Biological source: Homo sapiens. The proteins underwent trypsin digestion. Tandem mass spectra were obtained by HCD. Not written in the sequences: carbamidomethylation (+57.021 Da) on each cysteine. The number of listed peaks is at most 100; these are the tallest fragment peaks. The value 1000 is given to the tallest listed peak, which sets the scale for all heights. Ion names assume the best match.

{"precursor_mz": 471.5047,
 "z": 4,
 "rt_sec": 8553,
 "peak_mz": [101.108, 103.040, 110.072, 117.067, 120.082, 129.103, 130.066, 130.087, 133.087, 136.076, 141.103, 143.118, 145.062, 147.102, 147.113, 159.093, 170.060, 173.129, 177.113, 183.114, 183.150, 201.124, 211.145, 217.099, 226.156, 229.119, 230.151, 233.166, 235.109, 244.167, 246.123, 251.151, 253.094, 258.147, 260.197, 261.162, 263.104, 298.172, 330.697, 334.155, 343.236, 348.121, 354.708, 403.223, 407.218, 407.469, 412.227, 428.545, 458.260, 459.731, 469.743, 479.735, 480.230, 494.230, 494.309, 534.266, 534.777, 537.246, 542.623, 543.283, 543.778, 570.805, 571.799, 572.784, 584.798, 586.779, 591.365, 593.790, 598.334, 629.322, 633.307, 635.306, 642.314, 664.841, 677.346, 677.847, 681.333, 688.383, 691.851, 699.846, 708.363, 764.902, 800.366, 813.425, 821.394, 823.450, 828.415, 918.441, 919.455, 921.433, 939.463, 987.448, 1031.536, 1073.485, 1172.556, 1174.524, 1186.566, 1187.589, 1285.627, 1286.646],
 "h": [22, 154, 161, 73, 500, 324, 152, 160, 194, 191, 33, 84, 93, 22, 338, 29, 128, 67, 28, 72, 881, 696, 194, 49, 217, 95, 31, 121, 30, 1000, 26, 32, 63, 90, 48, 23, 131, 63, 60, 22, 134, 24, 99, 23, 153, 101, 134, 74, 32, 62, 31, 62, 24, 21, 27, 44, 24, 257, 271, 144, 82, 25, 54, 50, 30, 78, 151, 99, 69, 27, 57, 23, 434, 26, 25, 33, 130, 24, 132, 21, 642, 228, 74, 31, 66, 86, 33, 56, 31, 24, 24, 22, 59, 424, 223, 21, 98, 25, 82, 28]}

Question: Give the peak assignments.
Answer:
| m/z | ion |
|---|---|
| 101.108 | K immonium |
| 110.072 | H immonium |
| 117.067 | a2 |
| 129.103 | y1-H2O |
| 130.087 | y1-NH3 |
| 136.076 | Y immonium |
| 145.062 | b2 |
| 147.113 | y1 |
| 159.093 | W immonium |
| 226.156 | y2-H2O |
| 230.151 | a3 |
| 244.167 | y2 |
| 258.147 | b3 |
| 343.236 | y3 |
| 354.708 | y6++ |
| 407.218 | y13++++ |
| 407.469 | y13++++ iso1 |
| 412.227 | y7++ |
| 458.260 | y4 |
| 542.623 | y13+++ |
| 571.799 | y9++ |
| 664.841 | y10++ |
| 699.846 | y11-NH3++ |
| 708.363 | y11++ |
| 764.902 | y12++ |
| 813.425 | y13++ |

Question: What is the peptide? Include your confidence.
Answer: SGIPISWYRDLHDVPK (confidence 0.99)